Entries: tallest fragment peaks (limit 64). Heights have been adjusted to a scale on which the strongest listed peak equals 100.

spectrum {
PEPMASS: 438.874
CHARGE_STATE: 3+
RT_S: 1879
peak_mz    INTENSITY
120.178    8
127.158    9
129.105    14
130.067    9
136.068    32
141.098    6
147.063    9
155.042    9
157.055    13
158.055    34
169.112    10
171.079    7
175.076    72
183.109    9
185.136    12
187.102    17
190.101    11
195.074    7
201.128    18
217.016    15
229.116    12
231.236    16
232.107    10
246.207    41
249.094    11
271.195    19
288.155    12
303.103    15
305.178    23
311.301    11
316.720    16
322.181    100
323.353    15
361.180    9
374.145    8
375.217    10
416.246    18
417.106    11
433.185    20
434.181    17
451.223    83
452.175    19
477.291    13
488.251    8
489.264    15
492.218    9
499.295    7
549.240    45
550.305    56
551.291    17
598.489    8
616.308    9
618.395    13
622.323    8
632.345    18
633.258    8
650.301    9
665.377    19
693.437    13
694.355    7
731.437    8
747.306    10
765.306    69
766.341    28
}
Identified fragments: 322.18 y2+ +FR; 451.22 y3+ +E; 550.31 y4+ +V; 766.34 y6+ +TD; 549.24 b5+; 650.30 b6+ +T; 765.31 b7+ +D; 633.26 b6-NH3+; 747.31 b7-H2O+; 374.15 b7-H2O++; 433.19 prec-NH3+++; 492.22 int(GRYD)
Best hit: GGRYDTDVEFR
P(correct): 0.99
Close rivals: none
Modified residues: none
Monoisotopic mass: 1313.6000 Da
Explained intensity: 37%
Bonds covered: 5 of 10
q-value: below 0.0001
Taxon: Mycolicibacterium smegmatis
Order taken from the database: G1-D5, F10-R11

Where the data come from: This one is from Mycolicibacterium smegmatis. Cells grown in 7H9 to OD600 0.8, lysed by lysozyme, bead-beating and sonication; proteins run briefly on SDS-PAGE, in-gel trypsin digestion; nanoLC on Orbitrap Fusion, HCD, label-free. Sample conditions: material: whole cells; medium: Middlebrook 7H9; time: mid-exponential phase (OD600 0.8); genotype: nagA deletion mutant. The proteins had been digested by trypsin. MS/MS acquired on Orbitrap Fusion.